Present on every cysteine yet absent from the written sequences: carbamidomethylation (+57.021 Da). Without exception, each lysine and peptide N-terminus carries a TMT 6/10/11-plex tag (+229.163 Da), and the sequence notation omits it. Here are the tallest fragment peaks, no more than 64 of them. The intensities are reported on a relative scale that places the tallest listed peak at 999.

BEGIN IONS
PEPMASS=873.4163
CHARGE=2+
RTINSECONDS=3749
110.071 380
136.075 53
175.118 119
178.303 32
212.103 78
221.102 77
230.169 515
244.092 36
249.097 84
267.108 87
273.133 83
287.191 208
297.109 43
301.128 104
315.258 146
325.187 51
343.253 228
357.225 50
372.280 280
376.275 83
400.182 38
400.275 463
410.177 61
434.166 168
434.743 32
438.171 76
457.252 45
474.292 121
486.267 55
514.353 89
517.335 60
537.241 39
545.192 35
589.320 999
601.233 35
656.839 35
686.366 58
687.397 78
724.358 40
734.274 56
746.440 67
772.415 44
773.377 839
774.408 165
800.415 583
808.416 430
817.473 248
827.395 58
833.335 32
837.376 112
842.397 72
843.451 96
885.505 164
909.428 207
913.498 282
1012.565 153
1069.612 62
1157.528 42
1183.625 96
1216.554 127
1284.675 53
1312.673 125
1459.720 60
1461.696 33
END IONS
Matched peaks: [(297.109, "y2 +YD"), (434.166, "y3 +H"), (734.274, "y6 +GNE"), (833.335, "y7 +V"), (1157.528, "y10 +PNI"), (343.253, "b1 +I"), (474.292, "b2 +M"), (589.320, "b3 +D"), (686.366, "b4 +P"), (800.415, "b5 +N"), (913.498, "b6 +I"), (1012.565, "b7 +V"), (1183.625, "b9 +GN"), (1312.673, "b10 +E"), (545.192, "y4-H2O"), (315.258, "a1"), (772.415, "a5"), (885.505, "a6"), (1284.675, "a10"), (325.187, "internal PNI"), (400.182, "internal VGNE"), (438.171, "internal GNEH"), (110.071, "imm(H)"), (136.075, "imm(Y)"), (230.169, "whole tag")]
Call: IMDPNIVGNEHYD
ID confidence: 90%
Modified residues: only the fixed ones
Chemical formula: C73[13C]4H117N18[15N]O25S
Calculated monoisotopic mass: 1744.8293 Da
Matched intensity: 48%
Backbone bonds with an ion: 10 of 12
Taxon: Mus musculus
Peptide ends: one end was not made by the enzyme
Residues whose order the peaks leave open: G8-N9, Y12-D13

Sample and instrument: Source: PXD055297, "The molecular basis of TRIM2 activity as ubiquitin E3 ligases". Organisms in this study: Homo sapiens and Mus musculus. Conditions of this sample: method: TMT isobaric labelling, high pH reversed-phase fractionation, nanoLC-MS/MS DDA; fraction: fraction 10. Proteins were cut into peptides with trypsin. Peptides were fragmented with HCD.